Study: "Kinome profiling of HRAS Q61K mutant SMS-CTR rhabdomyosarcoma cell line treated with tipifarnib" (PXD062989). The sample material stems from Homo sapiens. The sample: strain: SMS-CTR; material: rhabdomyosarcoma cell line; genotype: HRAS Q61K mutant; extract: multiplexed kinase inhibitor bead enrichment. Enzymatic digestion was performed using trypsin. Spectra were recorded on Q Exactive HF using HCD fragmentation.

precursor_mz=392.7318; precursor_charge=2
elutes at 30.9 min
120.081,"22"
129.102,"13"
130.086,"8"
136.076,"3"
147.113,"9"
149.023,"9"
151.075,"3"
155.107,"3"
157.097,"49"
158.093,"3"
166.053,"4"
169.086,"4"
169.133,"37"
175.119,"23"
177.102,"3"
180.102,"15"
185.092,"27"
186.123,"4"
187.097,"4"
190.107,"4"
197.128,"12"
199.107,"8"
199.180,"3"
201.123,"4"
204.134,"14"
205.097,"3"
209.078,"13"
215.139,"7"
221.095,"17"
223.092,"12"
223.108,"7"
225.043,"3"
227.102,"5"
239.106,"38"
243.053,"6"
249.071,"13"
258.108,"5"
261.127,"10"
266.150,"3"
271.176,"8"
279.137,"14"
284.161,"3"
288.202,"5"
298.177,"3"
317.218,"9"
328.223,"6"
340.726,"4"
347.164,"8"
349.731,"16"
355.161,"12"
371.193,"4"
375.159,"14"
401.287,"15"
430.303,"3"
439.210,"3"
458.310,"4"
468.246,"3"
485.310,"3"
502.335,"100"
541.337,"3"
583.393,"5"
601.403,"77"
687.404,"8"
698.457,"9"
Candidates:
  PEQILGK (0.85)
PTMs: none | Elemental formula: C35H61N9O11 | Mass error: -0.0 ppm | Share of listed intensity explained: 13% | Bonds covered: 6 of 6 | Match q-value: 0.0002 | Neutral mass: 783.449 Da | Specificity: one end was not made by the enzyme | Stretches of unproven order: none
Identified fragments:
120.081,"22" [?]
129.102,"13" [y1-H2O]
130.086,"8" [y1-NH3]
136.076,"3" [?]
147.113,"9" [y1]
149.023,"9" [?]
151.075,"3" [?]
155.107,"3" [?]
157.097,"49" [?]
158.093,"3" [?]
166.053,"4" [?]
169.086,"4" [?]
169.133,"37" [?]
175.119,"23" [?]
177.102,"3" [?]
180.102,"15" [?]
185.092,"27" [?]
186.123,"4" [y2-H2O]
187.097,"4" [?]
190.107,"4" [?]
197.128,"12" [?]
199.107,"8" [a2]
199.180,"3" [?]
201.123,"4" [?]
204.134,"14" [y2]
205.097,"3" [?]
209.078,"13" [?]
215.139,"7" [?]
221.095,"17" [?]
223.092,"12" [?]
223.108,"7" [?]
225.043,"3" [?]
227.102,"5" [b2]
239.106,"38" [?]
243.053,"6" [?]
249.071,"13" [?]
258.108,"5" [?]
261.127,"10" [?]
266.150,"3" [?]
271.176,"8" [?]
279.137,"14" [?]
284.161,"3" [?]
288.202,"5" [?]
298.177,"3" [?]
317.218,"9" [y3]
328.223,"6" [?]
340.726,"4" [?]
347.164,"8" [?]
349.731,"16" [?]
355.161,"12" [b3]
371.193,"4" [?]
375.159,"14" [?]
401.287,"15" [?]
430.303,"3" [y4]
439.210,"3" [?]
458.310,"4" [?]
468.246,"3" [b4]
485.310,"3" [?]
502.335,"100" [?]
541.337,"3" [y5-NH3]
583.393,"5" [?]
601.403,"77" [?]
687.404,"8" [y6]
698.457,"9" [?]